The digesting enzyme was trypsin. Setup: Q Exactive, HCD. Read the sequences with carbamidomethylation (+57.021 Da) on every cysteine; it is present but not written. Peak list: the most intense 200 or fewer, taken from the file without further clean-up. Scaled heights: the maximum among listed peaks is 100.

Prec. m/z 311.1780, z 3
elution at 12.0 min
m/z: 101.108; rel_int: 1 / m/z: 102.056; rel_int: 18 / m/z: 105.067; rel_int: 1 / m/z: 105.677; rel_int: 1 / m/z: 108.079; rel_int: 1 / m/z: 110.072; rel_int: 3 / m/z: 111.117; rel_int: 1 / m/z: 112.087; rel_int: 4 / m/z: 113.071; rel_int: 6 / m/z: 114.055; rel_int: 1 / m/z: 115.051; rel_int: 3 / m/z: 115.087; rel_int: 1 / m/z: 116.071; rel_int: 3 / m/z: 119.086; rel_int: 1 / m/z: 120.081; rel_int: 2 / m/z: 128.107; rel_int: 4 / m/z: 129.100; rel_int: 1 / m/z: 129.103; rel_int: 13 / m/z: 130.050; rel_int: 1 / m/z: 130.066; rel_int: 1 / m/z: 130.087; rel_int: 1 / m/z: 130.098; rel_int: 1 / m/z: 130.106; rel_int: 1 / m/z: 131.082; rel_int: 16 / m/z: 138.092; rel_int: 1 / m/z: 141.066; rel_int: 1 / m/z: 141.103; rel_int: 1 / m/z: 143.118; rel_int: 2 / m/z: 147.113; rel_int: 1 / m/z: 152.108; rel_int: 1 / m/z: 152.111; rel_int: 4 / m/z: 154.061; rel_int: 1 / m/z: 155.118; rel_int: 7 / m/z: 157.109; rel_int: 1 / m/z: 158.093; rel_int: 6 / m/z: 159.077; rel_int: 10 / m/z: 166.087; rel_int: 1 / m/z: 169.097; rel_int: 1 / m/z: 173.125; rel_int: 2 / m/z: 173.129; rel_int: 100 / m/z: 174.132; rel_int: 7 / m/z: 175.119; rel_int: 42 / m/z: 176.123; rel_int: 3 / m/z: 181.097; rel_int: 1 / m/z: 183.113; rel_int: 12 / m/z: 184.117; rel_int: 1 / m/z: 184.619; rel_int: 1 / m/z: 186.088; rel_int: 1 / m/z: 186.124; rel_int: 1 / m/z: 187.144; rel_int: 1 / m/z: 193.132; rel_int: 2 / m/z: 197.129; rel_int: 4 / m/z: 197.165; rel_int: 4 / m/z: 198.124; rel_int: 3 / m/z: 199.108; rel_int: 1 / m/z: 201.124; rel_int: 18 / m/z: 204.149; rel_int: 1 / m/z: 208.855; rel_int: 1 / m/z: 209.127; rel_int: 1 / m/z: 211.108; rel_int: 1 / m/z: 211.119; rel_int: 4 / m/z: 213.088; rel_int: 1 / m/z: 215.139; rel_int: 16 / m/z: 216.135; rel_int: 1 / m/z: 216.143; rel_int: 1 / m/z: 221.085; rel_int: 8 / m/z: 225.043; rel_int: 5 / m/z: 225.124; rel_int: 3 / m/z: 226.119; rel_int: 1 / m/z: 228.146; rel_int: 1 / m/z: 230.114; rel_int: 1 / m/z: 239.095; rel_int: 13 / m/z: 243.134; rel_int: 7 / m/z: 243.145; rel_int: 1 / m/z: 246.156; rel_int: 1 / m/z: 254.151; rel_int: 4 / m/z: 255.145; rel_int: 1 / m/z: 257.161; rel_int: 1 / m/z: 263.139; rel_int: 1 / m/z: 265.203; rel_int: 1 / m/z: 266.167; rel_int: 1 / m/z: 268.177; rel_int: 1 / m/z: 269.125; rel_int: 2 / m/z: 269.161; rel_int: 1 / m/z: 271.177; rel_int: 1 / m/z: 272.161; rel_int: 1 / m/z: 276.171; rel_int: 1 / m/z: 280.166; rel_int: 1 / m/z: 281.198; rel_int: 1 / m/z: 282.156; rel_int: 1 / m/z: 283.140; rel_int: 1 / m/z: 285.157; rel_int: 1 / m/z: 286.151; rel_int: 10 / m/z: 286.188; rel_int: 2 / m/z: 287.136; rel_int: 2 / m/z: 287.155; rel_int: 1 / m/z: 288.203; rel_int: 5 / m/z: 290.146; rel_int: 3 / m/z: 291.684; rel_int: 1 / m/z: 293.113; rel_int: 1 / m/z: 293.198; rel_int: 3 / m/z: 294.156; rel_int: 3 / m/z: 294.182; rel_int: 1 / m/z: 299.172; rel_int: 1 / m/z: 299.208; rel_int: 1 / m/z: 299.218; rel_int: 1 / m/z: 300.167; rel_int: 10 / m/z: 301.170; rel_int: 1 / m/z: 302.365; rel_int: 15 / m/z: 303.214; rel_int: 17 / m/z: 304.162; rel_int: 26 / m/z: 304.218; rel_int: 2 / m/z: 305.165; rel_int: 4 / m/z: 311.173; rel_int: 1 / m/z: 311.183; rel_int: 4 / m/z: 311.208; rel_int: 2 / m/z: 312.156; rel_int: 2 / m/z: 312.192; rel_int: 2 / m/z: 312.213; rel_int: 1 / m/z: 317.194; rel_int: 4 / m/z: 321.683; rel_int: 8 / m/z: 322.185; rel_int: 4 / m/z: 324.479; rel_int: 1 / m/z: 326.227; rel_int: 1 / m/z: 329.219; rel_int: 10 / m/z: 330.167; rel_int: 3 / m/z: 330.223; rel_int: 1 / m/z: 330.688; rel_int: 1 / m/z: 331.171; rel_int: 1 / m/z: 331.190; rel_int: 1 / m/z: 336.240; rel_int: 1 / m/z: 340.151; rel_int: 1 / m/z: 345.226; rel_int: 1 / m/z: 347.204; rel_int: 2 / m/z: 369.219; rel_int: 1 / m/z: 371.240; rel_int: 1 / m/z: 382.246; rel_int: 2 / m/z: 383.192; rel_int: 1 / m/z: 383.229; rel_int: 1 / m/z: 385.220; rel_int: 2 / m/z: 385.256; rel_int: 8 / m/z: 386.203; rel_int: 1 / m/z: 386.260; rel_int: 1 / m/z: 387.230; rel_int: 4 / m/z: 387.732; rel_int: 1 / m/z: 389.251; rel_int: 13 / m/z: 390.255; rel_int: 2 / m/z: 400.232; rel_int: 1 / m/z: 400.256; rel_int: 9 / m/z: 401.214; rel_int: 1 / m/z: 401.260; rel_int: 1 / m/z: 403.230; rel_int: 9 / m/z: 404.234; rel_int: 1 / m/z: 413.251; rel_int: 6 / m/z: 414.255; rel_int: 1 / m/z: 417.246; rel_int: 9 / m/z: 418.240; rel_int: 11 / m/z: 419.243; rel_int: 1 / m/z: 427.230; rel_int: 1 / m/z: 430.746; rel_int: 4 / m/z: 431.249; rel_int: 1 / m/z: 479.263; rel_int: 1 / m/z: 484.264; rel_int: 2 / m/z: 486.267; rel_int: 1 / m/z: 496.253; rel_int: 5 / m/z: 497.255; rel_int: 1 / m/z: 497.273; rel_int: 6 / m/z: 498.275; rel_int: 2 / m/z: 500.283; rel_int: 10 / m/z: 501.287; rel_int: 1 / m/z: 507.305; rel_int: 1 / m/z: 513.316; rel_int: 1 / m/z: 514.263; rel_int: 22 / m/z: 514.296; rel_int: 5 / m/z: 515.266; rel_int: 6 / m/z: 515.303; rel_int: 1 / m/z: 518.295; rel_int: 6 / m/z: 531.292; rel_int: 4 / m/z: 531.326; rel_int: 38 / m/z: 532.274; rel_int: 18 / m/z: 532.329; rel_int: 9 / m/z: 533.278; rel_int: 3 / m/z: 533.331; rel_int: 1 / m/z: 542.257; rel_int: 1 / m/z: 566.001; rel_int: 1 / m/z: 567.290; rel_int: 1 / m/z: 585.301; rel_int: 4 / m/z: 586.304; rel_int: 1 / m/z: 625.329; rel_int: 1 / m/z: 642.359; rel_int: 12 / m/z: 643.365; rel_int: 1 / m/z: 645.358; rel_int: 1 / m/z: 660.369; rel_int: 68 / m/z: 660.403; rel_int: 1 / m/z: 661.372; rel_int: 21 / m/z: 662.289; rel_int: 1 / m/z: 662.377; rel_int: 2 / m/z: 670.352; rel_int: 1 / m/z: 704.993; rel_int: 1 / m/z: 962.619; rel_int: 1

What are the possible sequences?
ASIELDRK
Certainty: 99%
Other candidates: none

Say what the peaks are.
imm K: 101.108
imm E: 102.056
imm R-17: 112.087
y1-18: 129.103
y1-17: 130.087
a2: 131.082
b2-18: 141.066
y1: 147.113
y2^2: 152.111
b2: 159.077
b3-18: 254.151
y4-18^2: 257.161
y4^2: 266.167
b3: 272.161
y2-17: 286.188
y2: 303.214
y2 M+1: 304.218
internal-SIE-18: 312.156
y5-18^2: 321.683
y5-18^2 M+1: 322.185
internal-SIE: 330.167
y5^2: 330.688
internal-SIE M+1: 331.171
y5^2 M+1: 331.190
b4-18: 383.192
internal-LDR: 385.220
y6^2: 387.230
y6^2 M+1: 387.732
y3-18: 400.232
y3-17: 401.214
y3: 418.240
y3 M+1: 419.243
y7^2: 430.746
y7^2 M+1: 431.249
y4-18: 513.316
internal-ELDR: 514.263
internal-ELDR M+1: 515.266
y4: 531.326
y4 M+1: 532.329
y4 M+2: 533.331
y5-18: 642.359
y5-18 M+1: 643.365
y5: 660.369
y5 M+1: 661.372
y5 M+2: 662.377